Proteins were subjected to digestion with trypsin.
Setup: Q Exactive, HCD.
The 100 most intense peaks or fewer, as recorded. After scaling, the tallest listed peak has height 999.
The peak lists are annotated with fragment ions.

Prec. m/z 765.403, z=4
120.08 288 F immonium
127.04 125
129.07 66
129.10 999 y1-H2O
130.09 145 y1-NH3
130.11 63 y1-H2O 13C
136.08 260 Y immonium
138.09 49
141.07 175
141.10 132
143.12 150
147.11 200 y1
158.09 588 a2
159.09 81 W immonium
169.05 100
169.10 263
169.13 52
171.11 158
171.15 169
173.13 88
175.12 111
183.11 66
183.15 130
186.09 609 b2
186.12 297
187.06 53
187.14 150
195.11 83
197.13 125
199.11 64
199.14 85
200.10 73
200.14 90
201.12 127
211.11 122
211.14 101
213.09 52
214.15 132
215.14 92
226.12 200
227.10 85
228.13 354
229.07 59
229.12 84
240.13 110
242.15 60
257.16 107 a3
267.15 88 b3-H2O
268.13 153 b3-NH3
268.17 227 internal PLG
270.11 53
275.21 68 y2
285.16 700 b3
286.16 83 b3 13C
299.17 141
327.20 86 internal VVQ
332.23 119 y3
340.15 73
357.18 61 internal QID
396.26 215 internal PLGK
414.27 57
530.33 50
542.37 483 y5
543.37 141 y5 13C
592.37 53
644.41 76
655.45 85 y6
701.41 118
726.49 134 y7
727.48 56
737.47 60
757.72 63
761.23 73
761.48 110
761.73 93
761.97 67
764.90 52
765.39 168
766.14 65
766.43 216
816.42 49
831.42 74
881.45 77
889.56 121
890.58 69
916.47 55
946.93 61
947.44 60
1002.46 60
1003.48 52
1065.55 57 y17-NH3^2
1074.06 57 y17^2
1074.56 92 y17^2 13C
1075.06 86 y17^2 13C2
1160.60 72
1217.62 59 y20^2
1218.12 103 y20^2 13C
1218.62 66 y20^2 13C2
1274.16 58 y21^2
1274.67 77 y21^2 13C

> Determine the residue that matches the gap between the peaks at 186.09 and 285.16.
With a residue mass of 99.07, valine (V) matches the gap of 99.07.

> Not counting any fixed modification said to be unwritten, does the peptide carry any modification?
No, none.

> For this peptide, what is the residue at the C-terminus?
Lysine (K).

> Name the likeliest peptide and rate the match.
1. NAVVQIDATPFRQWYENHYALPLGKK (prob. 99%)

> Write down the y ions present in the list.
y1, y2, y3, y5, y6, y7, y17, y20 and y21.

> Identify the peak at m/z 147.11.
The peak at m/z 147.11 is assigned to y1, which represents the last residue (K), charge 1+.

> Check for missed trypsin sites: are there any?
n = 2; after R12 and K25.

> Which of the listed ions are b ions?
b2 and b3.